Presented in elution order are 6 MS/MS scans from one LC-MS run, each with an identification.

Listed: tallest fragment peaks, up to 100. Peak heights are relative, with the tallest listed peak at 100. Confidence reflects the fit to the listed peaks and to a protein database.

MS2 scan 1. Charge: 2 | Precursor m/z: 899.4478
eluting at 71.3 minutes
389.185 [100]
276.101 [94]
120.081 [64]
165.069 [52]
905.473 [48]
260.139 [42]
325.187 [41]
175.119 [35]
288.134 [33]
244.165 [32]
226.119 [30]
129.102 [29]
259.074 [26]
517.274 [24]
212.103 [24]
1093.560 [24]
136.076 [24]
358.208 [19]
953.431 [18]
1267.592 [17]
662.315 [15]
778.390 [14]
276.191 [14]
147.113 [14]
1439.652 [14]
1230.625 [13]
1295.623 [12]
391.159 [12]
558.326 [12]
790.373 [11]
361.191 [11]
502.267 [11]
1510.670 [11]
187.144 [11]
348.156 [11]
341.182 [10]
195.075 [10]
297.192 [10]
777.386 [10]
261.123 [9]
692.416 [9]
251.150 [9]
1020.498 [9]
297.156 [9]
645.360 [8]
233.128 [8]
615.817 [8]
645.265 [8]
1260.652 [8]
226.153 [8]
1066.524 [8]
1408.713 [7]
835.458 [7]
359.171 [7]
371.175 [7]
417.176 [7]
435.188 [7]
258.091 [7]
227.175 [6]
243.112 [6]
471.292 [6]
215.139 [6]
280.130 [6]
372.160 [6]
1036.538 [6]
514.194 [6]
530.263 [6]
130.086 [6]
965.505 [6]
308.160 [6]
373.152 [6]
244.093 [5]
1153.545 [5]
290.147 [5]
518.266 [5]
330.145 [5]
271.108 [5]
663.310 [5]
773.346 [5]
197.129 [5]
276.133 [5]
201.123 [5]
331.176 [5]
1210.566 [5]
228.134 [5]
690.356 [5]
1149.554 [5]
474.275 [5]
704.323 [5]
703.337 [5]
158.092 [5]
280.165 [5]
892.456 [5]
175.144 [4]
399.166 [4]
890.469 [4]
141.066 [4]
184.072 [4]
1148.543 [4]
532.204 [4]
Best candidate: M(ox)QIIFQDPYSSLNPK as its M+1 isotope
Confidence: 99%
Modified residues: oxidation on M1
Protein: Oligopeptide/dipeptide ABC transporter, ATP-binding protein (TDE_1067, Q73NT5)
Protein's organism: Treponema denticola
Annotation:
mz,ion
389.185,b3
276.101,b2
120.081,immonium F
905.473,y8
325.187,b3-CH4SO
244.165,y2
129.102,y1-H2O
259.074,b2-NH3
212.103,b2-CH4SO
136.076,immonium Y
358.208,y3
662.315,internal PYSSLN
147.113,y1
1295.623,y11
391.159,internal FQD
558.326,y5
361.191,a3
502.267,b4
348.156,internal PYS
341.182,y3-NH3
261.123,internal PY
1020.498,y9
645.360,y6
233.128,internal PY-CO
226.153,y2-H2O
1408.713,y12
371.175,b3-H2O
435.188,internal PYSS
258.091,b2-H2O
227.175,internal II
471.292,y4
372.160,b3-NH3
130.086,y1-NH3
244.093,internal QD
330.145,internal PYS-H2O
276.133,internal FQ
201.123,internal SL
228.134,internal LN
474.275,a4

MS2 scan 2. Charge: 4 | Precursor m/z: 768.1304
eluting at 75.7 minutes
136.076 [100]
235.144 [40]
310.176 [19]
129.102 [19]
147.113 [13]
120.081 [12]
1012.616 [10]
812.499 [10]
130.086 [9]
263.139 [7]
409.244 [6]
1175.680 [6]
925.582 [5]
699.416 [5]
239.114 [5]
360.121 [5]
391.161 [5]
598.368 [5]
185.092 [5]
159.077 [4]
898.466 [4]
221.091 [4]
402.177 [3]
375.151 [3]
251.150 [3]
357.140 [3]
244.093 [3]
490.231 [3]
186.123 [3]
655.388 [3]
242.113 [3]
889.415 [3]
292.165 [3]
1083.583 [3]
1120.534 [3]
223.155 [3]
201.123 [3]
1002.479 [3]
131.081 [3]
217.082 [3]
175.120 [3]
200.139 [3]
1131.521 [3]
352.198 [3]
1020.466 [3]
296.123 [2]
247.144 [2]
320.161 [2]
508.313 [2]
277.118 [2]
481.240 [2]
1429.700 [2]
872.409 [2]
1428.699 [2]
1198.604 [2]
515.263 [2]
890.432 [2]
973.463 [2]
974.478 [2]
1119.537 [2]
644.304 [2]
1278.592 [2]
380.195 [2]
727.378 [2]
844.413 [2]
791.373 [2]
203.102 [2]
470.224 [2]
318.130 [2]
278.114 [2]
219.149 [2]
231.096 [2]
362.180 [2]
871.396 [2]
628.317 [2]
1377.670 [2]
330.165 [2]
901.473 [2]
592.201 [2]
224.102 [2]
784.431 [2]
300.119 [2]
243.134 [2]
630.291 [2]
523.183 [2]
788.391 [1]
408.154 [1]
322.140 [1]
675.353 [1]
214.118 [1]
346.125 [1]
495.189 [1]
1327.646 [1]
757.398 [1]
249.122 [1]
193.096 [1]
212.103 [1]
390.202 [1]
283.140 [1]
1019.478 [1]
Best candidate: VYGTTDLYTHIEFVTEDGKNEFVVYK as its M+2 isotope
Confidence: 99%
Modified residues: none
Protein: Hemin-binding protein B (hbpB, Q73L11)
Protein's organism: Treponema denticola
Annotation:
mz,ion
136.076,immonium Y
235.144,a2
310.176,y2
129.102,y1-H2O
147.113,y1
120.081,immonium F
130.086,y1-NH3
263.139,b2
409.244,y3
239.114,internal TH
391.161,internal NEF
185.092,internal TT-H2O
159.077,internal GT
898.466,y7
221.091,internal YG
402.177,internal YTH
375.151,internal GTTD
251.150,internal HI
244.093,internal NE
490.231,internal NEFV
186.123,internal GK
292.165,a3
1083.583,y9
223.155,internal HI-CO
201.123,internal VT
131.081,internal GT-CO
217.082,internal TD
352.198,internal THI
247.144,internal FV
320.161,b3
508.313,y4
277.118,internal EF
481.240,internal THIE
1429.700,y12 iso1
1428.699,y12
1198.604,y10
515.263,internal LYTH
380.195,internal HIE
203.102,internal TT
318.130,internal TTD
219.149,internal FV-CO
231.096,internal TE
362.180,internal HIE-H2O
330.165,internal TDL
784.431,y6
300.119,internal TTD-H2O
243.134,internal IE
322.140,internal YGT
346.125,internal TED
1327.646,y11
249.122,internal EF-CO
193.096,internal YG-CO
390.202,internal IEF

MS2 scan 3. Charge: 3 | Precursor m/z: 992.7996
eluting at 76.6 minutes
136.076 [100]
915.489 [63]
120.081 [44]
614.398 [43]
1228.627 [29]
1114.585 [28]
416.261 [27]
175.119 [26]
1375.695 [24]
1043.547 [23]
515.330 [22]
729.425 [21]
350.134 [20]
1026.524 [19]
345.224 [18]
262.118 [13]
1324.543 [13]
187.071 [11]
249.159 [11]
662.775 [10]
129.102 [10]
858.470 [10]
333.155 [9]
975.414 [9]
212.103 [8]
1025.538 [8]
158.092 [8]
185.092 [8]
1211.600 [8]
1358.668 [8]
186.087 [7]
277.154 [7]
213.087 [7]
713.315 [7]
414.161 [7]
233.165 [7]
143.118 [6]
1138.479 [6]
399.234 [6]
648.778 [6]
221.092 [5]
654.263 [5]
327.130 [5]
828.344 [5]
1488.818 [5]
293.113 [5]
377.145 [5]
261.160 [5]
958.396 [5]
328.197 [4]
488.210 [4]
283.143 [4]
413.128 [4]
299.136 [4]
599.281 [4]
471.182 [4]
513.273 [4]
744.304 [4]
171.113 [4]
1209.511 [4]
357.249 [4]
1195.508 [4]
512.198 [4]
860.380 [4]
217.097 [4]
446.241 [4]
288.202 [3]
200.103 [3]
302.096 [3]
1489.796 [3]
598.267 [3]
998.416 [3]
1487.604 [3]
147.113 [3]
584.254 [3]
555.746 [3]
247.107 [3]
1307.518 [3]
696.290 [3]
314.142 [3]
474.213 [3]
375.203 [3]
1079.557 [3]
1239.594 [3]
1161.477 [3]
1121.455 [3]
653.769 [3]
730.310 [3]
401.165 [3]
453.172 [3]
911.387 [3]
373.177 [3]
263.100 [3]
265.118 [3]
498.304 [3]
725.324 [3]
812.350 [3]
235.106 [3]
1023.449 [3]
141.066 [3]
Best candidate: DPNSGKNDFYGEYLFNAQGEDVVAGIR as its M+1 isotope
Confidence: 99%
Modified residues: none
Protein: Pyruvate, phosphate dikinase (ppdK, Q73MK7)
Protein's organism: Treponema denticola
Annotation:
mz,ion
136.076,immonium Y
915.489,y9
120.081,immonium F
614.398,y6
1228.627,y12
1114.585,y11
416.261,y4
175.119,y1
1375.695,y13
1043.547,y10
515.330,y5
729.425,y7
350.134,internal YGE
1026.524,y10-NH3
345.224,y3
262.118,internal FN
1324.543,b12
187.071,internal GE
249.159,internal YL-CO
662.775,b12++
858.470,y8
333.155,internal FNA
975.414,b9
212.103,internal PN
1025.538,y10-H2O
158.092,y1-NH3
185.092,a2
1211.600,y12-NH3
1358.668,y13-NH3
186.087,internal NA
277.154,internal YL
213.087,b2
713.315,b7
414.161,b4
233.165,internal LF-CO
143.118,internal VA-CO
1138.479,b10
399.234,y4-NH3
221.092,internal YG
654.263,b12-NH3++
327.130,b3
828.344,b8
293.113,internal EY
377.145,internal NDF
261.160,internal LF
958.396,b9-NH3
328.197,y3-NH3
488.210,b9++
299.136,a3
599.281,b6
471.182,b5
513.273,y10-H2O++
744.304,b13++
171.113,internal VA
1195.508,b11
446.241,internal LFNA
288.202,y2
200.103,internal AQ
302.096,internal GED
1487.604,b13
1307.518,b12-NH3
696.290,b7-NH3
375.203,internal LFN
1121.455,b10-NH3
653.769,b12-H2O++
401.165,internal GEDV
453.172,b5-H2O
265.118,internal EY-CO
498.304,y5-NH3

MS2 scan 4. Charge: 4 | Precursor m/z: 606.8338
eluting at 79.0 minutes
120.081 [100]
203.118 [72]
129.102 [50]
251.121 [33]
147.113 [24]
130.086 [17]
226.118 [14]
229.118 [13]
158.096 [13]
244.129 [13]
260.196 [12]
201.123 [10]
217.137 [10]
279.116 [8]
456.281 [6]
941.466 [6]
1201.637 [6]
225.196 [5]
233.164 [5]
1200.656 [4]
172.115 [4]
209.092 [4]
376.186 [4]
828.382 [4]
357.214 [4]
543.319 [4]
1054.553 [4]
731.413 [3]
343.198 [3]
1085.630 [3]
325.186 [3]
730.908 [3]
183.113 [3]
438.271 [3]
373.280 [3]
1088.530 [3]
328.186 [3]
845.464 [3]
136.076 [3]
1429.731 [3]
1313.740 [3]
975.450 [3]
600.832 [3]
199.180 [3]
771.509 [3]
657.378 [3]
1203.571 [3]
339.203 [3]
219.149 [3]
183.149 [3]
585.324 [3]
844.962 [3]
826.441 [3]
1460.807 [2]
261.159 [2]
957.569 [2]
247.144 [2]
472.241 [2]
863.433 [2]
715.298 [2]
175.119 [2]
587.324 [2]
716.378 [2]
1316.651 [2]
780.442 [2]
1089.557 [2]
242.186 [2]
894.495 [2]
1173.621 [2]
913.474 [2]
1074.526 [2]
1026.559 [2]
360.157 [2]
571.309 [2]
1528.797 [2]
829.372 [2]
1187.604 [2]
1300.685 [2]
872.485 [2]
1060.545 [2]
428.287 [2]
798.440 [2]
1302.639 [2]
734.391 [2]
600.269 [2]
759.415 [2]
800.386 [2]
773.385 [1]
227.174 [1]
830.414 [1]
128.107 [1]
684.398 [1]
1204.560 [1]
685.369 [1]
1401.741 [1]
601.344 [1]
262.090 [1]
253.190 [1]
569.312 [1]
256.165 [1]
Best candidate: FMIDKVEVFLDQADREILIK as its M+2 isotope
Confidence: 99%
Modified residues: none
Protein: Uncharacterized protein (TDE_1642, Q73M67)
Protein's organism: Treponema denticola
Annotation:
mz,ion
120.081,immonium F
129.102,y1-H2O
251.121,a2
147.113,y1
130.086,y1-NH3
260.196,y2
279.116,b2
456.281,internal IDKV
1200.656,y10
376.186,internal EVF
357.214,internal IDK
543.319,y9++
731.413,y12++ iso1
343.198,internal DKV
1085.630,y9
730.908,y12++
373.280,y3
328.186,internal VEV
845.464,y14++ iso1
1313.740,y11
600.832,y10++
771.509,y6
657.378,y11++
844.962,y14++
1460.807,y12
957.569,y8
472.241,internal DKVE
863.433,b7
716.378,b6-H2O
780.442,y13++
242.186,y2-H2O
894.495,y15++
360.157,internal MID
734.391,b6

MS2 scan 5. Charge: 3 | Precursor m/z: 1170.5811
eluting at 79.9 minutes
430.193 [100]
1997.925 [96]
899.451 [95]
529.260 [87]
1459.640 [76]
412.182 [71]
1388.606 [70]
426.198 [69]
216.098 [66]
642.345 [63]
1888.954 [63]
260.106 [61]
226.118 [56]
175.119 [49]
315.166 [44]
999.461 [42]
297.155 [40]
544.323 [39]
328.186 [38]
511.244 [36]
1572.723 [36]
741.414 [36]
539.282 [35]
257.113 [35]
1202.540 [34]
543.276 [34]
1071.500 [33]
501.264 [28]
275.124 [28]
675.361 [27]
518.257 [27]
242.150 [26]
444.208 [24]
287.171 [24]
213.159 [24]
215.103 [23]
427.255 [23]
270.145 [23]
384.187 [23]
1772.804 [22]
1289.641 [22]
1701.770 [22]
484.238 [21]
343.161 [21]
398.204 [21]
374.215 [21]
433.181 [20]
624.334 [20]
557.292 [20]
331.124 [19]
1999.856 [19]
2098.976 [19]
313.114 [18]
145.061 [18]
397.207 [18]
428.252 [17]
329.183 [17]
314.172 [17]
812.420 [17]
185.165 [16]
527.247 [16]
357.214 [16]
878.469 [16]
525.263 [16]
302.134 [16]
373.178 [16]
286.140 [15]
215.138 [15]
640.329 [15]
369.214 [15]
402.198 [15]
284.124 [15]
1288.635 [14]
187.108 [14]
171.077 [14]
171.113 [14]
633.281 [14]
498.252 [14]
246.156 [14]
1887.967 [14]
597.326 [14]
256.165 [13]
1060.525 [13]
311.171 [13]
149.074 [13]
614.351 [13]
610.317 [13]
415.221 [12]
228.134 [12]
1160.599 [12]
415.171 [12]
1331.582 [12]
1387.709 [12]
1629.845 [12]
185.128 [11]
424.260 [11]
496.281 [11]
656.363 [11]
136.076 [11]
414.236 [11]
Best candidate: SGAVDVIVIDSVAALTPQAEIAGEMGDSHMGLQAR as its M+1 isotope
Confidence: 99%
Modified residues: none
Protein: Protein RecA (recA, P62221)
Protein's organism: Treponema denticola
Annotation:
mz,ion
430.193,b5
1997.925,y19
899.451,y8
529.260,b6
1459.640,y14
412.182,b5-H2O
1388.606,y13
426.198,internal PQAE
216.098,b3
642.345,b7
226.118,internal PQ
175.119,y1
315.166,b4
999.461,y19++
297.155,b4-H2O
544.323,y5
328.186,internal DVI
1572.723,y15
741.414,b8
539.282,internal PQAEI
1202.540,y11
1071.500,y10
501.264,a6
675.361,y6
242.150,internal LQ
287.171,a4
213.159,internal VI
215.103,internal VD
427.255,internal VDVI
1772.804,y17
1701.770,y16
343.161,internal GAVD
398.204,y7-NH3++
374.215,y3
624.334,b7-H2O
2098.976,y20
145.061,b2
329.183,internal SVAA
314.172,internal VDV
812.420,y7
185.165,internal VI-CO
527.247,y10-H2O++
357.214,internal AALT
302.134,internal DSV
286.140,internal AVD
215.138,internal LT
402.198,a5
284.124,internal DSV-H2O
187.108,internal SV
171.113,internal AV
246.156,y2
256.165,internal AAL
614.351,a7
610.317,internal PQAEIA
415.221,internal VIDS
228.134,internal GAV
1331.582,y12
185.128,internal AL

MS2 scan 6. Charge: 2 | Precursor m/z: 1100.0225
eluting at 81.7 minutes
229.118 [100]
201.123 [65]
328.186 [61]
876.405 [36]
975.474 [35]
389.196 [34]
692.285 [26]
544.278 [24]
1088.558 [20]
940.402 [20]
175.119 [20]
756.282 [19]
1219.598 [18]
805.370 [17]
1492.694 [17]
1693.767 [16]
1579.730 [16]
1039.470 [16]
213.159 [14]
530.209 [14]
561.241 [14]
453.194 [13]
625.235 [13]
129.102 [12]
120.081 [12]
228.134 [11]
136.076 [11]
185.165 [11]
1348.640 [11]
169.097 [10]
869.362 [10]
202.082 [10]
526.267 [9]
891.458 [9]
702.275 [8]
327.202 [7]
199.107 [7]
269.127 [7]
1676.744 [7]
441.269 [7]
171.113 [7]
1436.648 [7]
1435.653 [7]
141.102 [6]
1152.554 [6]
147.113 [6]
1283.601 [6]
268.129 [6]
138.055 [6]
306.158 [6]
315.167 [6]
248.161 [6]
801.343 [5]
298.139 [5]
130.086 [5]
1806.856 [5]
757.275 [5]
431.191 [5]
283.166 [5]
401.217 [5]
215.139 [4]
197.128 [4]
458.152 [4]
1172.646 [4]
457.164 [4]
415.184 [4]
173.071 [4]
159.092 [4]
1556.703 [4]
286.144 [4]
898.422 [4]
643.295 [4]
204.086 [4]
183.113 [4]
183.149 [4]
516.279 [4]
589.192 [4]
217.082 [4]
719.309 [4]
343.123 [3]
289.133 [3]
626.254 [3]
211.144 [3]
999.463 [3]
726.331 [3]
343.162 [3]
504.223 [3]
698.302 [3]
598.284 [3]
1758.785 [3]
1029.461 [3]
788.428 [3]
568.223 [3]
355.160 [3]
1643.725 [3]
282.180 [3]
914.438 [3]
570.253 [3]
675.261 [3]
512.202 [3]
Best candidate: DIVLNSGSEMIVAIMGDM(ox)MR as its M+1 isotope
Confidence: 95%
Modified residues: oxidation on M18
Protein: Formate--tetrahydrofolate ligase (fhs, Q73RR6)
Protein's organism: Treponema denticola
Annotation:
mz,ion
229.118,b2
201.123,a2
328.186,b3
876.405,y8-CH4SO
975.474,y9-CH4SO
389.196,y3-CH4SO
692.285,y6-CH4SO
1088.558,y10-CH4SO
940.402,y8
175.119,y1
756.282,y6
1219.598,y11-CH4SO
805.370,y7-CH4SO
1492.694,y14-CH4SO
1693.767,y16-CH4SO
1579.730,y15-CH4SO
1039.470,y9
561.241,y5-CH4SO
453.194,y3
1348.640,y12-CH4SO
869.362,y7
327.202,internal VLN
441.269,b4
1152.554,y10
1283.601,y11
306.158,y2
315.167,internal LNS
1806.856,y17-CH4SO
1556.703,y14
898.422,b9-NH3
289.133,y2-NH3
504.223,y4-CH4SO
698.302,y12-NH3++
1029.461,b10-NH3
568.223,y4
1643.725,y15

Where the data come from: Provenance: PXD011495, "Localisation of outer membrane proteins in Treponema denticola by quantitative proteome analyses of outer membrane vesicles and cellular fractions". The sample was taken from Treponema denticola ATCC 35405. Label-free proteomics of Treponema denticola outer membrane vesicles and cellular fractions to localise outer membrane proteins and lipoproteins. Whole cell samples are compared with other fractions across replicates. SDS-PAGE for 6 min, in-gel trypsin digestion, Orbitrap (Q Exactive) LC-MS/MS, label-free quantification with MaxQuant. Experimental condition: strain: ATCC 35405. Proteolytic enzyme: trypsin. The instrument was Q Exactive.